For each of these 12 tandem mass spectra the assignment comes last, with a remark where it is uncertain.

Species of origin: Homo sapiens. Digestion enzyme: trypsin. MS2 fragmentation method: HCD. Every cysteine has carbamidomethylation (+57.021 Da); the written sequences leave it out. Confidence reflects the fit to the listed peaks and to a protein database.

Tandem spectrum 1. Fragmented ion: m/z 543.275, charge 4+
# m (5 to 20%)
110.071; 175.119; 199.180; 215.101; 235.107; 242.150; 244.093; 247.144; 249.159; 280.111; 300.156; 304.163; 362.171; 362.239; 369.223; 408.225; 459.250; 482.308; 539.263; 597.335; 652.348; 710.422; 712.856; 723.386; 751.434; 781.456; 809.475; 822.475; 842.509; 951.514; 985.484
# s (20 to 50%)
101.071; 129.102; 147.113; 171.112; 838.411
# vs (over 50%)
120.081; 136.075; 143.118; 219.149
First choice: GIVDQSQQAYQEAFEISKK via the M+1 peak, 90%
Ion assignments:
imm(F): 120.08
a2: 143.12
imm(Y): 136.08
b8-H2O: 838.41
b2: 171.11
imm(Q): 101.07
y1-H2O: 129.10
y1: 147.11
y8: 951.51
y7: 822.48
y6: 751.43
y12-NH3++: 712.86
y3: 362.24
int(VD): 215.10
int(AY): 235.11
int(DQ): 244.09

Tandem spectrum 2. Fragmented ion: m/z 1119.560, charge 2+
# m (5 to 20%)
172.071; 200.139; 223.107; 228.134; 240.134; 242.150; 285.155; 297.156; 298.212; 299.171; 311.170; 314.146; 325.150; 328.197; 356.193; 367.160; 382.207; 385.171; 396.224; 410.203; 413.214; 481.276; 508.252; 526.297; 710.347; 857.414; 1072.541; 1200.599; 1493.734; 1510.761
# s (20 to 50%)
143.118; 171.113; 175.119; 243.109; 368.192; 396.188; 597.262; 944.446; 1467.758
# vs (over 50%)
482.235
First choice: [Carbamyl]-AVAGNISDPGLQKSFLDSGYR, 95%
Ion assignments:
y4: 482.24
y13: 1467.76
int(AGN): 243.11
y8: 944.45
y1: 175.12
int(VA): 171.11
y5: 597.26
int(VA-CO): 143.12
b15-H2O: 1510.76
y6: 710.35
int(AGNI): 356.19
y9: 1072.54
int(PGLQ): 396.22
y7: 857.41
int(LQ): 242.15
int(NI): 228.13
y10: 1200.60
int(GN): 172.07
b3: 285.16
int(NI-CO): 200.14
int(GLQ): 299.17

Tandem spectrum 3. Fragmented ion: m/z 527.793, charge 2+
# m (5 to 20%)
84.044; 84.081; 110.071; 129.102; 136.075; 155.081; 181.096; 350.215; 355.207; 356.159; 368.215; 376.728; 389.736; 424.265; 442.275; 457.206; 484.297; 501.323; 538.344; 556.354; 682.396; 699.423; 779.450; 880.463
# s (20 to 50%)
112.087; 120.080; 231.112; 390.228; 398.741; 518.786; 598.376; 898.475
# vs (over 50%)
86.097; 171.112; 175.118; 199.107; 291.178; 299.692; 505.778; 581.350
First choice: [Gln->pyro-Glu]-QFPTPGIRR, 99%
Ion assignments:
y5-NH3: 581.35
y5++: 299.69
y1: 175.12
int(GI): 171.11
int(PT): 199.11
y5-NH3++: 291.18
imm(L/I): 86.10
y7++: 398.74
y5: 598.38
a2: 231.11
imm(R-NH3): 112.09
precursor-H2O++: 518.79
imm(F): 120.08
y7-NH3++: 390.23
b3: 356.16
int(PGIR): 424.27
y6-NH3: 682.40
y4-NH3: 484.30
b8: 880.46
b4: 457.21
y7-NH3: 779.45
int(PG): 155.08
a1: 84.04
y7-H2O++: 389.74
int(PT-H2O): 181.10
y4: 501.32
y6: 699.42
y6++: 350.22

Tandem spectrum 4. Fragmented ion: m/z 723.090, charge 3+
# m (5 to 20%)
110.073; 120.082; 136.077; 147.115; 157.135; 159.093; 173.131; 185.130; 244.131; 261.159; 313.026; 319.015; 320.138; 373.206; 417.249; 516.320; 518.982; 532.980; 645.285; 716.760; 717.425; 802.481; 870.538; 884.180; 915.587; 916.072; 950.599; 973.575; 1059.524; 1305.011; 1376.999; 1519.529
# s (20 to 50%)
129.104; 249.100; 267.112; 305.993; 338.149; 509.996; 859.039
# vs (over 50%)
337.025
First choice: EHALLAYTLGVKQ[Deamidated]LIVGVNK, 75%; else EHALLAYTLGVKQLIVGVNK via the M+1 peak, 15%
The extra dalton could be deamidation or an isotope peak.
Ion assignments for the first candidate:
b2-H2O: 249.10
y1-H2O: 129.10
b2: 267.11
b3: 338.15
y16++: 859.04
imm(Y): 136.08
b3-H2O: 320.14
y2: 261.16
y15++: 802.48
y4: 417.25
precursor-NH3+++: 717.43
imm(H): 110.07
y5: 516.32
y2-NH3: 244.13
y1: 147.12

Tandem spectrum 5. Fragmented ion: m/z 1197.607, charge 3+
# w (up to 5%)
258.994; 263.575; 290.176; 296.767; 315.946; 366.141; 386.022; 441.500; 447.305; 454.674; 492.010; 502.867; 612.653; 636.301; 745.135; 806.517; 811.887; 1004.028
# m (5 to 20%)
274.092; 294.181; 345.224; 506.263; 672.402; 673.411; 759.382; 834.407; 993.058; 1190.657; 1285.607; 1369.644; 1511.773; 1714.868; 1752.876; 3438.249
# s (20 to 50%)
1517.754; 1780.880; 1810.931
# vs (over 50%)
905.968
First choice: GPDPSSPAFRIEDANLIPPVPDDKFQDLVDAVR, 60%
Ion assignments:
y16++: 905.97
y16: 1810.93
b17: 1780.88
y13: 1517.75
y13++: 759.38
b16++: 834.41
y3: 345.22
int(PPV): 294.18
y10: 1190.66
b13: 1369.64
y6: 672.40
int(PPVPD): 506.26

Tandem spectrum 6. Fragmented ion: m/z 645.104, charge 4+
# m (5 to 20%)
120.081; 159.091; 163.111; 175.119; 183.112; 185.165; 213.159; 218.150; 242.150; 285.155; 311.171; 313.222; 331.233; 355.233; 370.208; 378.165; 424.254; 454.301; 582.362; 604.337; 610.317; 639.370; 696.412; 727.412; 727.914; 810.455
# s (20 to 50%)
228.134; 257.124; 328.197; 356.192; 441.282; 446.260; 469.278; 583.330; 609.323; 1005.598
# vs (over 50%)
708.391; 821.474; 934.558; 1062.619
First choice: [Carbamyl]-YRAITSAYYRGAVGALLVYDIAK, 90%
Ion assignments:
y7: 821.47
y6: 708.39
y10: 1062.62
y8: 934.56
y5: 609.32
int(GAV): 228.13
y9: 1005.60
y4: 446.26
int(GAL): 242.15
y3: 331.23
int(LV-CO): 185.17
int(LV): 213.16
y2: 218.15
int(GALL): 355.23
int(GAVG): 285.16
int(VYD): 378.17
y3-H2O: 313.22

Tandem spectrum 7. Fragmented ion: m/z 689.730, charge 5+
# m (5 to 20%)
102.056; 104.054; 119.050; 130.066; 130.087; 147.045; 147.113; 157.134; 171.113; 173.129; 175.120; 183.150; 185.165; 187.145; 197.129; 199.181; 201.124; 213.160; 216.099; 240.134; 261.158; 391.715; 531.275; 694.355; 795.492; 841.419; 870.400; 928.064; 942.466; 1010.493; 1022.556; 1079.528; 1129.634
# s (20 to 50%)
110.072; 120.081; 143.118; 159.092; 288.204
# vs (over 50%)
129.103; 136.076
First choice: YPIEHGIVTNWDDMEKIWHHTFYNELR via the M+1 peak, 40%; else YPIEHGIVTN[Deamidated]WDDMEKIWHHTFYNELR, 15%
The extra dalton could be deamidation or an isotope peak.
Ion assignments for the first candidate:
imm(Y): 136.08
imm(F): 120.08
imm(H): 110.07
imm(W): 159.09
int(GI-CO): 143.12
y2: 288.20
y5: 694.36
y1: 175.12
y7: 942.47
y6: 841.42
int(IV-CO): 185.17
y8: 1079.53
int(VT): 201.12
int(GI): 171.11
int(TN): 216.10
imm(E): 102.06
int(IV): 213.16
imm(M): 104.05
int(VT-CO): 173.13

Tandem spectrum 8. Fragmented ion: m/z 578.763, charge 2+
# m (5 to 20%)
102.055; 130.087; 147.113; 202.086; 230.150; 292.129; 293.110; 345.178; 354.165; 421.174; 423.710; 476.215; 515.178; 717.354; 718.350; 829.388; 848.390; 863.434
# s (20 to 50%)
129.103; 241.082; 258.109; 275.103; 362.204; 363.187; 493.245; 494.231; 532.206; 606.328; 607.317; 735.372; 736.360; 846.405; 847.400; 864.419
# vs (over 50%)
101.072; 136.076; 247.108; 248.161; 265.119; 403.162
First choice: EYQELMN[Deamidated]TK, 98%
Ion assignments:
y2: 248.16
a2: 265.12
b3-H2O: 403.16
imm(Q): 101.07
imm(Y): 136.08
y3: 363.19
b2-H2O: 275.10
y6: 736.36
y4: 494.23
y5: 607.32
int(QE): 258.11
b4-H2O: 532.21
y7-NH3: 847.40
y7-H2O: 846.41
y1-H2O: 129.10
y7: 864.42
y1: 147.11
int(YQ): 292.13
y6-H2O: 718.35
y3-H2O: 345.18
b2: 293.11
a1: 102.06
y1-NH3: 130.09
y4-H2O: 476.22
y2-H2O: 230.15
b3: 421.17
y7-H2O++: 423.71

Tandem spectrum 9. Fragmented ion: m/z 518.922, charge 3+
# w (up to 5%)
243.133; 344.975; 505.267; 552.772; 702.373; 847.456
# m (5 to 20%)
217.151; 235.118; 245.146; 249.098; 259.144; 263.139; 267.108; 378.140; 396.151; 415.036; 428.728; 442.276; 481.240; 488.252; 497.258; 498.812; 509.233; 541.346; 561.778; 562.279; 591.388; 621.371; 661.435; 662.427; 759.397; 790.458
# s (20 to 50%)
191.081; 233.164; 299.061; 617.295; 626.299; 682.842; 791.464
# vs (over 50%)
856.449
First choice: [Carbamyl]-FLEEHPGGEEVLR, 99%
Ion assignments:
y8: 856.45
y12++: 682.84
y11++: 626.30
y11-H2O++: 617.30
b1: 191.08
int(EEH): 396.15
y7: 759.40
y9++: 497.26
y8++: 428.73
int(EEH-H2O): 378.14
int(EH): 267.11
int(HP): 235.12
int(LEEH): 509.23
y9-H2O++: 488.25
y10++ isotope: 562.28
y10++: 561.78
int(EH-H2O): 249.10
y10-H2O++: 552.77
y6: 702.37
int(LE): 243.13

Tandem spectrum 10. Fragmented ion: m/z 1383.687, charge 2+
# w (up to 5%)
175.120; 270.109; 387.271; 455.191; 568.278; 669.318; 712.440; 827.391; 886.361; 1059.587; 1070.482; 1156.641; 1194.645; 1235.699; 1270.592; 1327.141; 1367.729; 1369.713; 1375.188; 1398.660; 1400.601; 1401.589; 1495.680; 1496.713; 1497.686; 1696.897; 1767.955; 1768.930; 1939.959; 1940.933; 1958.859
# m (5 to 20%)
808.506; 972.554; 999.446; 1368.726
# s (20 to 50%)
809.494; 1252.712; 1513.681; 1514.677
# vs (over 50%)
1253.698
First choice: LPGDGQTSAGDASLQDPPSYPPVQ[Deamidated]VIR, 99%
Ion assignments:
y11: 1253.70
y7: 809.49
b16 isotope: 1514.68
b16: 1513.68
b11: 999.45
y12: 1368.73
y8: 972.55
y10: 1156.64
b9: 827.39
y1: 175.12
precursor-NH3++: 1375.19
y16: 1767.96
y18: 1939.96
y6: 712.44
b7: 669.32
y3: 387.27
int(PGDGQ): 455.19
b14: 1270.59
y15: 1696.90
y11-H2O: 1235.70
y9: 1059.59
b6: 568.28
b12: 1070.48
b15: 1398.66
y26++: 1327.14
b16-H2O: 1495.68
int(PGD): 270.11

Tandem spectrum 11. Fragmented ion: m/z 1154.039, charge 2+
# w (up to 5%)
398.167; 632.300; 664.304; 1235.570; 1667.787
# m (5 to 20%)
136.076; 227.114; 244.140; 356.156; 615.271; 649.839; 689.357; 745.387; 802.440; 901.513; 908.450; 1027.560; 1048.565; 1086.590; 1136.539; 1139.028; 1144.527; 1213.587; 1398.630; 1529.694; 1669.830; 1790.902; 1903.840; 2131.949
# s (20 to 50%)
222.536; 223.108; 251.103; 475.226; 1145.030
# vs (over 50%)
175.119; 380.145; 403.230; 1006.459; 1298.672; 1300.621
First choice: SREYQLNDSAAYYLNDLDR via the M+1 peak, 90%
Ion assignments:
y1: 175.12
b8: 1006.46
y3: 403.23
y11: 1300.62
precursor-NH3++: 1145.03
b16: 1903.84
b3-NH3: 356.16
b2-NH3: 227.11
b18: 2131.95
precursor-H2O++: 1144.53
y7: 908.45
b12: 1398.63
imm(Y): 136.08
y13: 1529.69
b2: 244.14
y10: 1213.59
y5-NH3: 615.27
y6: 745.39
b11: 1235.57
y5: 632.30
b5: 664.30

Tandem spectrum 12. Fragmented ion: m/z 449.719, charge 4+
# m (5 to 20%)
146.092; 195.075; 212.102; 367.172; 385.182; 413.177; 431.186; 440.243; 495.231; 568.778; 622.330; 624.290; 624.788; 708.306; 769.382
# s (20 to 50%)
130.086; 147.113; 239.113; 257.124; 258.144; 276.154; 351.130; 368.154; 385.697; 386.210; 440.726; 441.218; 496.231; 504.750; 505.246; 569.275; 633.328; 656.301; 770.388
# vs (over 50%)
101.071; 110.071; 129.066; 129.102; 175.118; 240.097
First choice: QQQQQQQQHSENKR via the M+1 peak, 90%
Ion assignments:
b2-NH3: 240.10
imm(H): 110.07
a1: 101.07
y1: 175.12
y5: 633.33
y9-NH3++: 569.28
b2: 257.12
y7-NH3++: 441.22
y6++: 385.70
y8-NH3++: 505.25
b2-H2O: 239.11
b3-NH3: 368.15
y6: 770.39
y8-H2O++: 504.75
y7-H2O++: 440.73
b3-H2O: 367.17
b3: 385.18
y9-H2O++: 568.78
b4-H2O: 495.23